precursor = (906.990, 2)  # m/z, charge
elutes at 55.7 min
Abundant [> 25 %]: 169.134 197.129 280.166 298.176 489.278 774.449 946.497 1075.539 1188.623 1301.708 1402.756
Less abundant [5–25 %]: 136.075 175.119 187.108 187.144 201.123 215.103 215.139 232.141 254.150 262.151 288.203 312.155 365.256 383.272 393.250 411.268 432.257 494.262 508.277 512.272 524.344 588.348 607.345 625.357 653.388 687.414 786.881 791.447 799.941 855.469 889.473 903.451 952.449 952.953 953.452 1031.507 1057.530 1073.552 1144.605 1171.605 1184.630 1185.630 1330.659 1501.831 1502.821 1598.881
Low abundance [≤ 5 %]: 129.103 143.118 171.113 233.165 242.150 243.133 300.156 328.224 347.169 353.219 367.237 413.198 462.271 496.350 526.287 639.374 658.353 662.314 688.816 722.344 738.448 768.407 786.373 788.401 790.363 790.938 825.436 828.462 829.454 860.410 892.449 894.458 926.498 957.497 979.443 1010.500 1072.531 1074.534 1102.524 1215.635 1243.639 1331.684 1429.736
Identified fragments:
mz,ion
175.12,y1
262.15,y2
432.26,y4
489.28,y5
588.35,y6
687.41,y7
774.45,y8
889.47,y9
946.50,y10
1075.54,y11
1188.62,y12
1301.71,y13
1402.76,y14
1501.83,y15
1598.88,y16
799.94,y16²⁺
215.10,b2
312.16,b3
512.27,b5
625.36,b6
738.45,b7
1057.53,y11-H2O
1171.61,y12-NH3
790.94,y16-H2O²⁺
494.26,b5-H2O
607.35,b6-H2O
187.11,a2
169.13,int(VP-CO)
187.14,int(TI-CO)
197.13,int(VP)
201.12,int(VT)
215.14,int(TI)
243.13,int(IE)
280.17,int(PVT-H2O)
298.18,int(PVT)
300.16,int(IEG)
328.22,int(TII)
524.34,int(PVTII)
653.39,int(PVTIIE)
Match: DVPVTIIEGDSVVGGISR
Match confidence: 0.99
PTMs: none
Matched intensity: 71%
Source protein: Adrenodoxin reductase (FRAAL2849, Q0RLW0)
Protein's organism: Frankia alni
Observed mass: 1811.965 Da
Order not shown by the fragments: D1-V2, G15-I16
Likely co-fragmented peptide: IGLTVDALQIQSIDDGR (2+, m/z 907.49): b2 171.11, y2 232.14, y3 347.17, y6 662.31, y8 903.45, y9 1031.51, y10 1144.61, y11 1215.64, y12 1330.66, y13 1429.74

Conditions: Species sampled: Frankia alni ACN14a. Sample conditions: strain: ACN14a. For digestion, trypsin was used. MS used: Q Exactive.